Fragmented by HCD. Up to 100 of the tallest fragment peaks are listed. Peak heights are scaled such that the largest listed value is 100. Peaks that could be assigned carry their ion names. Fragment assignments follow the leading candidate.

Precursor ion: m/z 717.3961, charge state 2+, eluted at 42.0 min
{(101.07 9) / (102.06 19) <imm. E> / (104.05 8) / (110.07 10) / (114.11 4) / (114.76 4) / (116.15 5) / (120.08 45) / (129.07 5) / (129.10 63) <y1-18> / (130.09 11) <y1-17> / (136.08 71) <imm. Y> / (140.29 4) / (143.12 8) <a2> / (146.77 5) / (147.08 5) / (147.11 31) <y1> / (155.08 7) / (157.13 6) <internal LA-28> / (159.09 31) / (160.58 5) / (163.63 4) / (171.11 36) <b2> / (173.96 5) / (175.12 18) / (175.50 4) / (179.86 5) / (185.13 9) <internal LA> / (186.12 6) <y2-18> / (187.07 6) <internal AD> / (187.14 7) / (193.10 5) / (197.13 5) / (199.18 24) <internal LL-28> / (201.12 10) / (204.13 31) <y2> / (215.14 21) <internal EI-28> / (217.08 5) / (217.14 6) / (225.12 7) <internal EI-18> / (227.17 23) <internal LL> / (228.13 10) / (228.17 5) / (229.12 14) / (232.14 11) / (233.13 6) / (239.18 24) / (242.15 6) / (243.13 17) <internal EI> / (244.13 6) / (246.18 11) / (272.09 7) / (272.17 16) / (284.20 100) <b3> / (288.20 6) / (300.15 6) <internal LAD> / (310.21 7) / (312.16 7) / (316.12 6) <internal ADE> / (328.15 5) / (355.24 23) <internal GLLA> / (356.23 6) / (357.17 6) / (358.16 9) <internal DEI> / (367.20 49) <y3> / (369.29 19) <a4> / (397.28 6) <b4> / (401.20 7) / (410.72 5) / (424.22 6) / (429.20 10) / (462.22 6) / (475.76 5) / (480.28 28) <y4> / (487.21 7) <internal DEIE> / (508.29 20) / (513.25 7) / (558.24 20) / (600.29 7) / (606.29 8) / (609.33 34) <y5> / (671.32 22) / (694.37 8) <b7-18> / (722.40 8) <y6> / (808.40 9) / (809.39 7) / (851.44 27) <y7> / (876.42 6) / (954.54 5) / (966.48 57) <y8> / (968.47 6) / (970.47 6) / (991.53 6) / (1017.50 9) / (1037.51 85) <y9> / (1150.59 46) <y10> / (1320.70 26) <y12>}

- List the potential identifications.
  {"IGLLADEIEIYGK": 0.99}

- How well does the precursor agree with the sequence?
  Calc. m/z 717.3979, error -2.6 ppm.